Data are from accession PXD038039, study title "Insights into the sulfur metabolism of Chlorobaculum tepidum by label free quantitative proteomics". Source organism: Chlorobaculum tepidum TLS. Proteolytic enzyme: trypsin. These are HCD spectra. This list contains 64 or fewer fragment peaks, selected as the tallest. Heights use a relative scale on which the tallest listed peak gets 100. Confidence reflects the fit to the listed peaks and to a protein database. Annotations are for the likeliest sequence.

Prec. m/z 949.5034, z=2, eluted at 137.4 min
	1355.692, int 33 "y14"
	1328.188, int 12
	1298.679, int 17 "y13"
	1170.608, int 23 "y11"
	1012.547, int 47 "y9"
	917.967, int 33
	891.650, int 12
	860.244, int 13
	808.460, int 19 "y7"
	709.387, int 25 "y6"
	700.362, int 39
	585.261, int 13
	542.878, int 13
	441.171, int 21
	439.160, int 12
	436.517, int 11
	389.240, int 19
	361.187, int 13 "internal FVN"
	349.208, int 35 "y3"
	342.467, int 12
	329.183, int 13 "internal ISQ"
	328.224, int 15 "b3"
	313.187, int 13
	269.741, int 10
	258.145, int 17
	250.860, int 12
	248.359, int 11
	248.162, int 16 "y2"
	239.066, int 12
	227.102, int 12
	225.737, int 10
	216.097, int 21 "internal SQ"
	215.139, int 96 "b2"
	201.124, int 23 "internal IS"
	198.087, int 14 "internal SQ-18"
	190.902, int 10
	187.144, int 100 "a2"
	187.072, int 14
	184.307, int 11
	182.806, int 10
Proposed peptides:
1) TIISQGGASAGFVNFVTTK: very high
Formula: C85H136N22O27
Precursor error: -1.2 ppm
Share of listed intensity explained: 59%
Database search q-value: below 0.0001
Protein: Type I restriction system specificity protein (hsdS-2, Q8KBA9)
Protein's organism: Chlorobaculum tepidum